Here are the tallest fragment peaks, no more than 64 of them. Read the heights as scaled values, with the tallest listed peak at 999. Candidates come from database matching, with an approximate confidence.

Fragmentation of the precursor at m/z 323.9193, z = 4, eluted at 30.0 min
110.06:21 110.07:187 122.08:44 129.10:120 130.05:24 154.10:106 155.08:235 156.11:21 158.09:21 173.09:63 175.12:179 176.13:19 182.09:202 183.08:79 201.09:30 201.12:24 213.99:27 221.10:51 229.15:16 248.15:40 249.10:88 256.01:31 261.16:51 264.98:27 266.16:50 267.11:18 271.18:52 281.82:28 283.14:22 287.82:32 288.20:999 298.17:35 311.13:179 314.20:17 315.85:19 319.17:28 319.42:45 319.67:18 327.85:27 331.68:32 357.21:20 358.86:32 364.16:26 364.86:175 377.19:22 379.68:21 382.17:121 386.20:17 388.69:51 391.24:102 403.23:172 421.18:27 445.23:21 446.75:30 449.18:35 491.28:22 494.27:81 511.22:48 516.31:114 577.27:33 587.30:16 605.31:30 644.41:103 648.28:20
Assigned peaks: y1 175.12, y2 288.20, y3 403.23, y4 516.31, y5 644.41, y6²⁺ 391.24, y6³⁺ 261.16, y8²⁺ 491.28, y8³⁺ 327.85, b2 183.08, y1-NH3 158.09, y2-NH3 271.18, y3-NH3 386.20, y5-NH3²⁺ 314.20, y7-H2O²⁺ 446.75, a2 155.08, int(AE-CO) 173.09, int(AE) 201.09, int(EH-H2O) 249.10, int(HK) 266.16, int(EH) 267.11, int(KID) 357.21, int(HKID) 494.27, imm H 110.07
Candidates: {"(-17.03)-QAEAEHKIDLR": "confident, 99%"}
Mods: cyclisation to pyroglutamate on the N-terminus | Bond coverage: 8 of 10 | Source protein: Catechol O-methyltransferase domain-containing protein 1 (COMTD1, Q86VU5) | Location: 149-159 | Taxon: Homo sapiens | Precursor neutral mass: 1291.648 Da | Order not fixed by the main ion series: Q1-A2, A4-E5

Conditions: The sample material stems from Homo sapiens. Protein digestion was performed with trypsin. Dissociation method: HCD.